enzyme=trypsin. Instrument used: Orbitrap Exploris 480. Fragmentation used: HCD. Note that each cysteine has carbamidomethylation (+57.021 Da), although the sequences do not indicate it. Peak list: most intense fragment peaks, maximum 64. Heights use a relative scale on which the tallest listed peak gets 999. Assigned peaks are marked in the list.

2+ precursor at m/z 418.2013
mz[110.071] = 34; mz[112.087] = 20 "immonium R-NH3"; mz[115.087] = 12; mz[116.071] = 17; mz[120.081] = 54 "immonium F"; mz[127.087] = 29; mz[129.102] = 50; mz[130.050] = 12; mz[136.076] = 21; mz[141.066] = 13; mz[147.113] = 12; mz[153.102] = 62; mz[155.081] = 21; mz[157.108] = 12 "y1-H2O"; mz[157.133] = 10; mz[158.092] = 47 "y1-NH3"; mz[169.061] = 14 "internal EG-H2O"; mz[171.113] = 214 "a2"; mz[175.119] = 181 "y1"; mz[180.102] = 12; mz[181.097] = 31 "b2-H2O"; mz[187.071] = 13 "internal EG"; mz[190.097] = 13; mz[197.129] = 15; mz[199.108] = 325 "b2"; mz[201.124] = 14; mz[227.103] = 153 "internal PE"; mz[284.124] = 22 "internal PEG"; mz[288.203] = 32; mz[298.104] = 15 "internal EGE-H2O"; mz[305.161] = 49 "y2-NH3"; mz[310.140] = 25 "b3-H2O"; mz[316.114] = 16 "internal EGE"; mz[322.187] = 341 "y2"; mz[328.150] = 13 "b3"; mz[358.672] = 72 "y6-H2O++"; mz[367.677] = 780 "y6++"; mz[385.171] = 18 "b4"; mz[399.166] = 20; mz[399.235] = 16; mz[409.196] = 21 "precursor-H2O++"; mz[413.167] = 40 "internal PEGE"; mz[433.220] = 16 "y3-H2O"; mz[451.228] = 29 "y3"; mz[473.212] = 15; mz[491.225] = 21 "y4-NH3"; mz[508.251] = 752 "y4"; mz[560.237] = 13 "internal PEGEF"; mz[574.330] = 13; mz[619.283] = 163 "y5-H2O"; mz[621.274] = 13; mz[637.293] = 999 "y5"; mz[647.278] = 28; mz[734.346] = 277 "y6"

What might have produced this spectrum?
TPEGEFR
Estimated confidence: 0.99
Lower-ranked matches: n/a

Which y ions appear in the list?
y1, y2, y3, y4, y5 and y6.

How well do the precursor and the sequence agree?
The m/z should be 418.2009 in theory, so the error is +1.0 ppm.

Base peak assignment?
m/z 637.293 is due to y5, that is, the last 5 residues (EGEFR), charge 1+.

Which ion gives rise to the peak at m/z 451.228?
The peak at m/z 451.228 is the ion y3, which here means the last 3 residues (EFR), charge 1+.